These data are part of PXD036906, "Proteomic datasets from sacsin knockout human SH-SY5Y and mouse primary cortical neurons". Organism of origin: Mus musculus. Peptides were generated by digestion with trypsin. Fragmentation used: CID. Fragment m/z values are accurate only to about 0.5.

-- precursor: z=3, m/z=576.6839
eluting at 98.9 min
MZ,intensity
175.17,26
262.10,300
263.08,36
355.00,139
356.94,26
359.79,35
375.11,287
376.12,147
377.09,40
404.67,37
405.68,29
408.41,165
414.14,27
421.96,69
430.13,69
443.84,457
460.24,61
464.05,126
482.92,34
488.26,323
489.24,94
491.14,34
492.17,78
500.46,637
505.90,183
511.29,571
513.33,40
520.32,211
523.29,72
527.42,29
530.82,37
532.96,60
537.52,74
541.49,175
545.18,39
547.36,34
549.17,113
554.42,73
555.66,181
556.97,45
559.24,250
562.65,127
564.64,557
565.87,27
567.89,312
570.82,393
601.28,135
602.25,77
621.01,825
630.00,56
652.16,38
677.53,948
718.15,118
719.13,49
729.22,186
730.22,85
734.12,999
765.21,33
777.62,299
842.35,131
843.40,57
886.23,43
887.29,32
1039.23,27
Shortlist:
- (+229.16)-VAGFNPALQLILSR (prob. 99%)
Modified residues: a TMT 6/10/11-plex tag on the N-terminus
Molecular formula: C77[13C]4H135N20[15N]O20
Mass error: +0.1 ppm
Matched intensity: 68%
Backbone bonds with an ion: 10 of 13
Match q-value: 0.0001
Protein match: Torsin-1A-interacting protein 2, isoform IFRG15 (Tor1aip2, Q9ER81)
Measured neutral mass: 1727.030 Da
Labelled peaks:
  175.17 y1
  262.10 y2
  375.11 y3
  408.41 b6 2+
  421.96 y7 2+
  443.84 b7 2+
  488.26 y4
  489.24 y4 isotope
  500.46 b8 2+
  505.90 y9 2+
  562.65 y10 2+
  564.64 b9 2+
  570.82 prec-H2O 3+
  601.28 y5
  621.01 b10 2+
  677.53 b11 2+
  718.15 b5
  719.13 b5 isotope
  729.22 y6
  730.22 y6 isotope
  734.12 b12 2+
  777.62 b13 2+
  842.35 y7
  843.40 y7 isotope